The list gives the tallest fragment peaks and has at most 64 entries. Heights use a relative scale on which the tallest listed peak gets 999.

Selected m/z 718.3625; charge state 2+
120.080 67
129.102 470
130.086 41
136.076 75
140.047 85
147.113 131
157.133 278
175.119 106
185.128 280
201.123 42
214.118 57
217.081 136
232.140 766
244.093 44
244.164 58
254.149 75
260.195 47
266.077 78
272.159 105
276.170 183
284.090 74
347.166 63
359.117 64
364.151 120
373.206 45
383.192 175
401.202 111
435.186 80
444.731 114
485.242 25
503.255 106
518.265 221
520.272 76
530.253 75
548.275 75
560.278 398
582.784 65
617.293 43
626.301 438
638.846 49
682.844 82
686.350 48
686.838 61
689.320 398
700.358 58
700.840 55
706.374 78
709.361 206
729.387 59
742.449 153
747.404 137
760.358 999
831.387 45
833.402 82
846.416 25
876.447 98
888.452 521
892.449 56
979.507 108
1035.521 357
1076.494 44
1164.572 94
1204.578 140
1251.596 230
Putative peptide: ALSEFKAEGGVDGR
Confidence: high, 99%
Formula: C61H98N18O22
Calculated monoisotopic mass: 1434.7103 Da
Precursor mass error: +0.1 ppm
Cleavages seen: 12 of 13
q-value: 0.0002
Protein match: Alanine--glyoxylate aminotransferase (phnW, A0A2B4SV60)
Residues: 300-313
Order not shown by the fragments: G10-V11
Explained peaks: {"Imm-F": 120.080, "a_2": 157.133, "y_1": 175.119, "b_2": 185.128, "int. LS": 201.123, "int. GGV": 214.118, "int. SE": 217.081, "y_2": 232.140, "int. EGG": 244.093, "a_3": 244.164, "b_3-H2O": 254.149, "b_3": 272.159, "int. FK": 276.170, "y_3": 347.166, "int. SEF": 364.151, "a_4": 373.206, "b_4-H2O": 383.192, "b_4": 401.202, "y_9 2+": 444.731, "y_5-H2O": 485.242, "y_5": 503.255, "y_10 2+": 518.265, "a_5": 520.272, "b_5": 548.275, "y_6": 560.278, "y_11 2+": 582.784, "y_12-H2O 2+": 617.293, "y_12 2+": 626.301, "y_13 2+": 682.844, "y_7": 689.320, "parent-H2O 2+": 709.361, "b_7-H2O": 729.387, "b_7": 747.404, "y_8": 760.358, "b_8": 876.447, "y_9": 888.452, "y_10": 1035.521, "y_11": 1164.572, "b_12": 1204.578, "y_12": 1251.596}

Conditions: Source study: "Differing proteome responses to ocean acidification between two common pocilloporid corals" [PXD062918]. The analysed material came from Stylophora pistillata. Recorded for this sample: material: whole body tissue; treatment: seawater pCO2 ~940 ppm; time: 62 days; medium: seawater at 28 C; method: Q Exactive HF, label-free. Proteins were subjected to digestion with trypsin. Acquired with HCD fragmentation.